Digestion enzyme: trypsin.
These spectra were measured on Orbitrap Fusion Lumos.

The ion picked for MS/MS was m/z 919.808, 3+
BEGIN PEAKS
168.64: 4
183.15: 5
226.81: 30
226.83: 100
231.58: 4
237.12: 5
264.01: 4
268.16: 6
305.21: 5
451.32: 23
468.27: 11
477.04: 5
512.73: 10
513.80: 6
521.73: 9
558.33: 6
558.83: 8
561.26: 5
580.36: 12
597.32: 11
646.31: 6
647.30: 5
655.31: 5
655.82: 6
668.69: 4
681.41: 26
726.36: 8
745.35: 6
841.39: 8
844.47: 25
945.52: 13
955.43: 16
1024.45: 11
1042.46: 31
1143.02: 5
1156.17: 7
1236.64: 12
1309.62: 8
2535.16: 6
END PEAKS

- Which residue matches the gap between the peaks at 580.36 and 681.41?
  Gap of 101.05 observed, consistent with residue mass 101.05 for threonine (T).

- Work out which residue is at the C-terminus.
  That is lysine (K).

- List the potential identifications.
  (tmtpro)-YEEDNSPLGVIGSFTYTEK(tmtpro)
Estimated confidence: 0.99

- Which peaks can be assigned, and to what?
  451.32: y(1)
580.36: y(2)
681.41: y(3)
844.47: y(4)
945.52: y(5)
1236.64: y(8)
468.27: b(1)
597.32: b(2)
726.36: b(3)
841.39: b(4)
955.43: b(5)
1042.46: b(6)
1309.62: b(9)
1024.45: b(6)-H2O
268.16: int. PLG
305.21: whole tag

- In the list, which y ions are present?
  y1, y2, y3, y4, y5 and y8.

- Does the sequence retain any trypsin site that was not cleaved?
  Count: 0.

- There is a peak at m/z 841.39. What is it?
  Assignment for m/z 841.39: b(4), i.e. the first 4 residues (YEED), charge 1+.